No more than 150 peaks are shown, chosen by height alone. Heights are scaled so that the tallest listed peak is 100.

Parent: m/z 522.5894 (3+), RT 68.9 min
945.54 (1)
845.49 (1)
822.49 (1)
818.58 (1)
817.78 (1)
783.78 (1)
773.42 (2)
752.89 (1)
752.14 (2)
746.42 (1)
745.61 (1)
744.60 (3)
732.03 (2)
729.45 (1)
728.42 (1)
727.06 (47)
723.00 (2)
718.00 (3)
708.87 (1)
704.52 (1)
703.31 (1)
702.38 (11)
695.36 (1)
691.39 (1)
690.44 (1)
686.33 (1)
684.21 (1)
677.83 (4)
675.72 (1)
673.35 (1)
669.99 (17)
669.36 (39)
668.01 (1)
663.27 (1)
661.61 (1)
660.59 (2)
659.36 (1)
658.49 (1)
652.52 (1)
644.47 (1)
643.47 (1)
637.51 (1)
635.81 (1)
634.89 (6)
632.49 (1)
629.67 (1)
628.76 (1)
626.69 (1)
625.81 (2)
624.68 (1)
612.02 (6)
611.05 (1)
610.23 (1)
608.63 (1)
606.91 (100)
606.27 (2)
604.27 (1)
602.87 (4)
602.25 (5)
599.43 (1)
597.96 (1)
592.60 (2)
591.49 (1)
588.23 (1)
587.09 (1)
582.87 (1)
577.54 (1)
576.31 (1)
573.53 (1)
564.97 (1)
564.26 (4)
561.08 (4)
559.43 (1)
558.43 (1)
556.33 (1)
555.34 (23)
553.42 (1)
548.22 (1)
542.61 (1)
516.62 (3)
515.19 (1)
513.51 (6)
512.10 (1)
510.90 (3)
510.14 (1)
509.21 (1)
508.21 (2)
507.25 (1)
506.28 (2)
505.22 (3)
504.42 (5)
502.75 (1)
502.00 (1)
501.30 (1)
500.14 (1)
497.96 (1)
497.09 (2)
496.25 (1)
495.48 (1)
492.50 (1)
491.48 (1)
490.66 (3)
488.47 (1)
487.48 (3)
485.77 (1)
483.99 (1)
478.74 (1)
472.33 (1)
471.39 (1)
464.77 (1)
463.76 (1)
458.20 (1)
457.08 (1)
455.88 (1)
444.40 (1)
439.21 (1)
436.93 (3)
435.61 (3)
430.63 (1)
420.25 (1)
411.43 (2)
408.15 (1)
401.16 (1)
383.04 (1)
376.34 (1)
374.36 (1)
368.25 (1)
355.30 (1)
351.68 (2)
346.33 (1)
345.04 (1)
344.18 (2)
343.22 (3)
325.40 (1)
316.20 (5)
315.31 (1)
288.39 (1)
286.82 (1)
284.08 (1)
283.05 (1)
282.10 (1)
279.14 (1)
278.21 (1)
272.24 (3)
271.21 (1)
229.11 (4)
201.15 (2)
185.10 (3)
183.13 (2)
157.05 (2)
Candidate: LDDLTWMDAETKK, 99%
PTMs: none
Monoisotopic mass: 1564.7443 Da
Mass error: +1.3 ppm
Bond coverage: 4 of 12
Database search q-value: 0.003
Protein match: Neprilysin (MME, P08473)
Protein positions: 455-467
Specificity: one end was not made by the enzyme
What each peak is:
ion	m/z
y12++	727.06
y11++	669.36
y9++	555.34
y10++	612.02
a3	316.20
b2	229.11
a2	201.15

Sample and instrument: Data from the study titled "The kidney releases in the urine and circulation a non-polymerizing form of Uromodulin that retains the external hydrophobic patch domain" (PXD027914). Biological source: Homo sapiens. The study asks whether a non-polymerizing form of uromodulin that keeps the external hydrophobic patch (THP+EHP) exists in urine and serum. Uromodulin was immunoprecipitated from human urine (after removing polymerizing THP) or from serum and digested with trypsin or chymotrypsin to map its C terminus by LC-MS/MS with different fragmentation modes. Sample conditions: method: Orbitrap Fusion Lumos, trypsin digest, CID. The peptides come from proteins digested with trypsin. Precursors were fragmented using CID. Fragment masses are of low resolution, good to about 0.5 m/z.